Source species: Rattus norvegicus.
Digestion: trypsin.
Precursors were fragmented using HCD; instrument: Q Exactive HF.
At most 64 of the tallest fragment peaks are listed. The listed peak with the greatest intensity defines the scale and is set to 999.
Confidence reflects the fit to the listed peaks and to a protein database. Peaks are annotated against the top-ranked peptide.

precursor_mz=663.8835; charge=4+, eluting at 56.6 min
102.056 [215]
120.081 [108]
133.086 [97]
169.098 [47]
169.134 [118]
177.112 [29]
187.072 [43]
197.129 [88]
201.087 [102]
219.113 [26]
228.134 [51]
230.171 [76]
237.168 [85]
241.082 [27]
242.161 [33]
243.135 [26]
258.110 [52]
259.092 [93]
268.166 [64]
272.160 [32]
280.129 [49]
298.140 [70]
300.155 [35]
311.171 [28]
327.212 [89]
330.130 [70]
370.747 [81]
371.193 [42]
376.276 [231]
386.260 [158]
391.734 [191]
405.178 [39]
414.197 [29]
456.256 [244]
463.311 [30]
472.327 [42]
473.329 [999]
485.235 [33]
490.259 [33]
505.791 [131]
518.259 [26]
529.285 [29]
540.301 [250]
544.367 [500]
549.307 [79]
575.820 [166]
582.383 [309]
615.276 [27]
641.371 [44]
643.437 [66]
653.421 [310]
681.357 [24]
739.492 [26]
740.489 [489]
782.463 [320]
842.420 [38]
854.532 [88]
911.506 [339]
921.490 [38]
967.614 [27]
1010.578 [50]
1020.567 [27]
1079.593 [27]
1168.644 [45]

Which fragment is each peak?
376.276 -> y1, 473.329 -> y2, 237.168 -> y2++, 544.367 -> y3, 643.437 -> y4, 740.489 -> y5, 370.747 -> y5++, 854.532 -> y6, 967.614 -> y7, 386.260 -> b2, 582.383 -> b4, 653.421 -> b5, 782.463 -> b6, 911.506 -> b7, 1010.578 -> b8, 1168.644 -> b10, 1079.593 -> b9-H2O, 169.098 -> AP internal, 169.134 -> VP-CO internal, 187.072 -> GE internal, 197.129 -> VP internal, 201.087 -> AE internal, 219.113 -> FA internal, 228.134 -> LN internal, 241.082 -> EE-H2O internal, 243.135 -> EL internal, 258.110 -> AGE internal, 259.092 -> EE internal, 268.166 -> PVA internal, 272.160 -> SAL internal, 300.155 -> VAE internal, 311.171 -> NPV internal, 330.130 -> AEE internal, 371.193 -> AGEL internal, 405.178 -> FAGE internal, 414.197 -> GELN internal, 102.056 -> E immonium, 120.081 -> F immonium, 230.171 -> intact tag

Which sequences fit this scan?
  [+229.1629]-GVPVAEEVSALFAGELNPVAPK[+229.1629] (prob. 0.99)

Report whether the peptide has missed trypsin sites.
It has none.